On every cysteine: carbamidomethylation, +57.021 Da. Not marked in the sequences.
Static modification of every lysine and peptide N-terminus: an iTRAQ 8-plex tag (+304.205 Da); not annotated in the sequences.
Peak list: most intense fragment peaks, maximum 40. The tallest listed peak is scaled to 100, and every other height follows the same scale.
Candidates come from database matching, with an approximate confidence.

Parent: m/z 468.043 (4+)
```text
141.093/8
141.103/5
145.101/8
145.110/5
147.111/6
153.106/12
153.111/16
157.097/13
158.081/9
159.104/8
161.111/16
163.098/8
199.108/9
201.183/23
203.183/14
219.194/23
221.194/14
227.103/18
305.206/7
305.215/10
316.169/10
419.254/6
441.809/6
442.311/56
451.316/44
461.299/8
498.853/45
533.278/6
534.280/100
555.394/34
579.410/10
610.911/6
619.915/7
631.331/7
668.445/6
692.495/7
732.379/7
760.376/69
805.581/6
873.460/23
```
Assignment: GGDPELLKK
Reliability: firm
Modified residues: only the fixed ones
Elemental formula: C63[13C]21H145N20[15N]3O23
Monoisotopic mass: 1868.1499 Da
Matched intensity: 64%
Bond coverage: 7 of 8
Precursor neutral mass: 1868.143 Da
Order taken from the database: G1-G2
Ion assignments: 199.11 is int. PE-CO, 227.10 is int. PE, 305.22 is intact tag, 419.25 is b2, 442.31 is y2++, 451.32 is y1, 498.85 is y3++, 534.28 is b3, 555.39 is y4++, 610.91 is y5-H2O++, 619.92 is y5++, 631.33 is b4, 668.45 is y6++, 732.38 is a5, 760.38 is b5, 873.46 is b6

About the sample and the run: Origin (species): Phaeodactylum tricornutum. Run on LTQ Orbitrap Velos.